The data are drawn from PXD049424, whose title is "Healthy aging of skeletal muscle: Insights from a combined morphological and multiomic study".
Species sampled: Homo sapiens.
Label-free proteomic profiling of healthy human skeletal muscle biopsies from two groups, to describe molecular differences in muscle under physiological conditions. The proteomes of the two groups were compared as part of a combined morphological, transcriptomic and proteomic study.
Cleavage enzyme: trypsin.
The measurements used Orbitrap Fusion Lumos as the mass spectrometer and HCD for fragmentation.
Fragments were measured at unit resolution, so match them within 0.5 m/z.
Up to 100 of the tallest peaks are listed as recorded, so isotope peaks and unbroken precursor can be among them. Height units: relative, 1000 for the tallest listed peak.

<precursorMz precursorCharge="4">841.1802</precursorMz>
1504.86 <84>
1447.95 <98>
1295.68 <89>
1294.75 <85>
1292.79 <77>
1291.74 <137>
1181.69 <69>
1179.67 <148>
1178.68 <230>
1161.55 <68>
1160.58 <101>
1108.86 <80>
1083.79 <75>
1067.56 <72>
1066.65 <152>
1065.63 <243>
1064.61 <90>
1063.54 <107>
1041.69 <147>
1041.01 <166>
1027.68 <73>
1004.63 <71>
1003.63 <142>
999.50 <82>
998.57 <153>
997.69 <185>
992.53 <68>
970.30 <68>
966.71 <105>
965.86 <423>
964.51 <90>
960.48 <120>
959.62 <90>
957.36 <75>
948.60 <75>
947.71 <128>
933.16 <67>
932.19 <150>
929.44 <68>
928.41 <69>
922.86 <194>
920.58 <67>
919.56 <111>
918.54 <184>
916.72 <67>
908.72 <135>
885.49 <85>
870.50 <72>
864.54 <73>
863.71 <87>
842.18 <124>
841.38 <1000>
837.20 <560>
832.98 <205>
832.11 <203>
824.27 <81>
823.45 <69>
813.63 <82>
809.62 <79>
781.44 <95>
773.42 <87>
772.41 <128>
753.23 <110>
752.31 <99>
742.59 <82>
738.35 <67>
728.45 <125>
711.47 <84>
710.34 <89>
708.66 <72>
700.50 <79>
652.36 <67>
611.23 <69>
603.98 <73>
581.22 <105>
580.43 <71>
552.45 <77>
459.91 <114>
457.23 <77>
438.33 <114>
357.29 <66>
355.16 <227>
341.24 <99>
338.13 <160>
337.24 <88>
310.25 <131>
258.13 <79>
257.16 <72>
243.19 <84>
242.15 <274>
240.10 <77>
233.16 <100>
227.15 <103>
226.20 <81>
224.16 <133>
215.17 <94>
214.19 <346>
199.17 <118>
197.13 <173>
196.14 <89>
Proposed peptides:
  QLLLTADDRVNPC[Glutathione]IGGVILFHETLYQK - 0.70
  none of these - 0.30
Neutral mass: 3360.692 Da
Fragment annotation: 965.86 y23^3 | 214.19 a2 | 242.15 b2 | 1065.63 y8 | 1178.68 y9 | 355.16 b3 | 918.54 y7 | 1066.65 y8 iso1 | 1179.67 y9 iso1 | 1291.74 y10 | 224.16 b2-H2O | 438.33 y3 | 459.91 y7^2 | 919.56 y7 iso1 | 753.23 y13^2 | 1447.95 y23^2 or y12 | 781.44 y6 | 337.24 b3-H2O | 1504.86 y13 | 809.62 y14^2 | 1292.79 y10 iso1 | 257.16 y2-H2O | 870.50 b8 | 652.36 y5